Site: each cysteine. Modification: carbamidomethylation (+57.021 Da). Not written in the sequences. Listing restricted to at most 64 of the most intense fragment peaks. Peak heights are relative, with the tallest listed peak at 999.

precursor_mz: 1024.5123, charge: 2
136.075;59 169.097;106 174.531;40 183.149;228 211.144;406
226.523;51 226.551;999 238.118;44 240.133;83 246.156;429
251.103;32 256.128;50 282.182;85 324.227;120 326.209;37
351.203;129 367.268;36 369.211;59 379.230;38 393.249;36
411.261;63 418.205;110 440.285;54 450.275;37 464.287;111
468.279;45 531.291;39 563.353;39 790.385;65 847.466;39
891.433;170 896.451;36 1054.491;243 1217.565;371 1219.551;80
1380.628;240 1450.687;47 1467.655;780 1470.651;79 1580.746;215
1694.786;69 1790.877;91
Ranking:
* VSAPLISYYYTQMIGDAR | 99%
Modifications: none
Monoisotopic mass: 2047.0085 Da
Intensity explained: 70%
Precursor neutral mass: 2047.010 Da
Annotated peaks: 136.075 (imm(Y)) | 169.097 (b2-H2O) | 183.149 (int(PL-CO)) | 211.144 (int(PL)) | 238.118 (int(SAP-H2O)) | 240.133 (b3-H2O) | 246.156 (y2) | 251.103 (int(SY)) | 256.128 (int(SAP)) | 282.182 (int(APL)) | 324.227 (int(PLI)) | 369.211 (int(SAPL)) | 411.261 (int(PLIS)) | 418.205 (y4) | 440.285 (a5) | 450.275 (b5-H2O) | 468.279 (b5) | 531.291 (y5) | 563.353 (b6-H2O) | 790.385 (y7) | 891.433 (y8) | 1054.491 (y9) | 1217.565 (y10) | 1380.628 (y11) | 1467.655 (y12) | 1580.746 (y13) | 1790.877 (y15)

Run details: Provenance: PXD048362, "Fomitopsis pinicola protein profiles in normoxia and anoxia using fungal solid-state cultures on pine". Taxon: Fomitopsis pinicola. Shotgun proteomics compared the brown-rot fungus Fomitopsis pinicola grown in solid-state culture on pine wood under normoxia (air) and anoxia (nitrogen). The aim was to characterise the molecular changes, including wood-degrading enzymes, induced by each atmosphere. Proteolysis: trypsin. Instrument | Orbitrap Exploris 480.